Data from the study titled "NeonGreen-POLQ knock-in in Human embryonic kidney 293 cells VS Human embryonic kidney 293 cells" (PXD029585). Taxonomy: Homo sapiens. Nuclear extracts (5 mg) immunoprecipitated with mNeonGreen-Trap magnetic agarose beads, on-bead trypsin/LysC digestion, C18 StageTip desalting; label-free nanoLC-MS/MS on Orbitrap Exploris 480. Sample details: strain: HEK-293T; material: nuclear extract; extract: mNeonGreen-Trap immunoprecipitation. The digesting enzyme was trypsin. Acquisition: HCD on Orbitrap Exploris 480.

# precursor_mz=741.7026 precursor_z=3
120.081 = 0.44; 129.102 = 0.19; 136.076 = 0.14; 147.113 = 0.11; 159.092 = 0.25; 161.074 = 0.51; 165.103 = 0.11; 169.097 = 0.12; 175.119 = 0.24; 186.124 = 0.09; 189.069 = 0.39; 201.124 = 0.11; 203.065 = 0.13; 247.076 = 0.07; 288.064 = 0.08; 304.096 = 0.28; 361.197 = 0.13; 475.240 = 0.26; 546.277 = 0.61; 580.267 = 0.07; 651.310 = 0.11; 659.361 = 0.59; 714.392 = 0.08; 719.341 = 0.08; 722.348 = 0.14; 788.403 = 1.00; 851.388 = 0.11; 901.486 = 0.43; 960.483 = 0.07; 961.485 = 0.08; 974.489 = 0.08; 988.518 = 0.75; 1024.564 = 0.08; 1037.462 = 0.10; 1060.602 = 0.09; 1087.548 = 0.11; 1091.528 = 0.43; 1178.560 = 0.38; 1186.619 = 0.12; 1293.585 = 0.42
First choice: FQDGAIREAVVWEAASMSQK, 90%
Monoisotopic mass: 2222.0790 Da; Precursor mass error: +3.1 ppm; Share of listed intensity explained: 30%; Bonds covered: 9 of 19; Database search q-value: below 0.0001; Protein match: Nucleolar protein 6 (NOL6, Q9H6R4); Organism: Homo sapiens; Order taken from the database: F1-Q2, D3-R7, E8-V10, S16-Q19
Assignments: 120.08 -> imm F | 129.10 -> y1-H2O | 147.11 -> y1 | 159.09 -> imm W | 580.27 -> y5 | 651.31 -> y6 | 722.35 -> y7 | 788.40 -> b7 | 851.39 -> y8 | 974.49 -> y18^2 | 1037.46 -> y9 | 1087.55 -> b10 | 1186.62 -> b11
Looks chimeric with: GMDSCSLEIANWR (2+, m/z 741.33): 175.12 -> y1 | 189.07 -> b2 | 304.10 -> b3 | 361.20 -> y2 | 475.24 -> y3 | 546.28 -> y4 | 659.36 -> y5 | 901.49 -> y7 | 988.52 -> y8 | 1091.53 -> y9 | 1178.56 -> y10 | 1293.59 -> y11